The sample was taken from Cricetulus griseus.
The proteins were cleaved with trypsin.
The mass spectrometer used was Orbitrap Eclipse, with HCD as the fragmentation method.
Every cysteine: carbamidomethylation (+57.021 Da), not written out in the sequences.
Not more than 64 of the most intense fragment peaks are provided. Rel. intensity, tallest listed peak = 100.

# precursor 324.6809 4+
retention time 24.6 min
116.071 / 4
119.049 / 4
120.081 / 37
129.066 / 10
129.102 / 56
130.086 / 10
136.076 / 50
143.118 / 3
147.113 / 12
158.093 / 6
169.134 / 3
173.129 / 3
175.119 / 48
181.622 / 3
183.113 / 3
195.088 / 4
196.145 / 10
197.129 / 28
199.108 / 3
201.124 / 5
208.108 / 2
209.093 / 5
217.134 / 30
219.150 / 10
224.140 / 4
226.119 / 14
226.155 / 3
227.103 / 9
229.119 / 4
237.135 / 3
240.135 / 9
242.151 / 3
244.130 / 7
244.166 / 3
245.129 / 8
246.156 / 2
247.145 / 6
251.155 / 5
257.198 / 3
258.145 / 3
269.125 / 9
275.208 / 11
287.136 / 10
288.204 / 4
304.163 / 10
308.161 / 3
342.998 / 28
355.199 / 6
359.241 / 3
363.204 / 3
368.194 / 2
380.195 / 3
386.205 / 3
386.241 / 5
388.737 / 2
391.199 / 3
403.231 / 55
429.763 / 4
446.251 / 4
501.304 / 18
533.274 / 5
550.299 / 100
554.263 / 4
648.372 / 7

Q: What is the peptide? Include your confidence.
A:
#1 QIYDKFPEKK | 0.99

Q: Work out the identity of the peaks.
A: y1-H2O at 129.102 | Y immonium at 136.076 | F immonium at 120.081 | y4 at 501.304 | y1 at 147.113 | y2 at 275.208 | y1-NH3 at 130.086 | y5 at 648.372 | PEK internal at 355.199 | y3-H2O at 386.241 | y4 2+ at 251.155 | b2-H2O at 224.140 | y7 2+ at 446.251 | YDKF internal at 554.263 | DKF internal at 391.199 | b2 at 242.151 | y2-H2O at 257.198 | y6 2+ at 388.737

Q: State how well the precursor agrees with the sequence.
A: Theory gives m/z 324.6803; the error is then +1.8 ppm.